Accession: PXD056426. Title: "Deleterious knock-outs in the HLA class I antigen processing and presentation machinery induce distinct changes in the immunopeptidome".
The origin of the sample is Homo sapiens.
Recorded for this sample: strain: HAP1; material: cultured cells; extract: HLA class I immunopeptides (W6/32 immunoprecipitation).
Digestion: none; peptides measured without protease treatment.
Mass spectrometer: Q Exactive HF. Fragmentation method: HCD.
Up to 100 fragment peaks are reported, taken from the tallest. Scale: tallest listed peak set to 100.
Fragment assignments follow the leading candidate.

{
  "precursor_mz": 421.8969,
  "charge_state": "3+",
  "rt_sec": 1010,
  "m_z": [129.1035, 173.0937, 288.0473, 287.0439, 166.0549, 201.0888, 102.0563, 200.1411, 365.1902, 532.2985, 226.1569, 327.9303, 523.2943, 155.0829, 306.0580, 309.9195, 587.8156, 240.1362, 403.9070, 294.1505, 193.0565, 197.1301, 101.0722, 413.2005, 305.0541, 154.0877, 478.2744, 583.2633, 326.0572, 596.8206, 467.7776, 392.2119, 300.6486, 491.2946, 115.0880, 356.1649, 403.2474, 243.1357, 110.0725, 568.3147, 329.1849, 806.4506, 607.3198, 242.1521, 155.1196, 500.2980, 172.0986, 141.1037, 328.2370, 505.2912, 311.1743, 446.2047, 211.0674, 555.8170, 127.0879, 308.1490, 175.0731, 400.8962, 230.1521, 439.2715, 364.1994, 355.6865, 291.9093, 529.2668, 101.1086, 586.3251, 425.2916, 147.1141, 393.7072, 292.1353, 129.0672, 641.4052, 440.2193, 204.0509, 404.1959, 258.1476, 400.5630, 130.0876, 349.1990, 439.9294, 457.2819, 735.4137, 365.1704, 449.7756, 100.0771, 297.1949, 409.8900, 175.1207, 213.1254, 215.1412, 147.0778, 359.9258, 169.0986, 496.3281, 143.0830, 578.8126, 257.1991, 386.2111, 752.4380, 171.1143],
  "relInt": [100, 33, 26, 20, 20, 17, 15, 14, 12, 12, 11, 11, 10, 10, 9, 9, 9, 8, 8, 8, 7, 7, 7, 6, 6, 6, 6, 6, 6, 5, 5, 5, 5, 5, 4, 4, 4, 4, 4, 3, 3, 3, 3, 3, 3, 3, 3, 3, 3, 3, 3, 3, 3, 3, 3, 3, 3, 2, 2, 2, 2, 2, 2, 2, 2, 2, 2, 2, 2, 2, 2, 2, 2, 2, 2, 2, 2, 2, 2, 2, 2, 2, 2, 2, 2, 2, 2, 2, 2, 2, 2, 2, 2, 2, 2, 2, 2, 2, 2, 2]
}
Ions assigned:
* 173.0937 = a2
* 166.0549 = y1
* 201.0888 = b2
* 102.0563 = imm E
* 365.1902 = y3
* 532.2985 = y9++
* 523.2943 = y9-H2O++
* 587.8156 = y10-H2O++
* 294.1505 = y2
* 478.2744 = y4
* 596.8206 = y10++
* 467.7776 = y8++
* 329.1849 = b6++
* 806.4506 = y7
* 607.3198 = y5
* 500.2980 = y9-CH4SO++
* 328.2370 = int KAK
* 400.8962 = p-CH4SO+++ 13C
* 230.1521 = y2-CH4SO
* 529.2668 = b5
* 101.1086 = imm K
* 393.7072 = b7++
* 440.2193 = b4-H2O
* 400.5630 = p-CH4SO+++
* 457.2819 = int EKAK
* 735.4137 = y6
Proposed peptides: {"AEEKAKEIAKM(ox)": "99%"}
Molecular formula: C53H94N14O19S; Theoretical neutral mass: 1262.6540 Da; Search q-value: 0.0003; Neutral mass: 1262.669 Da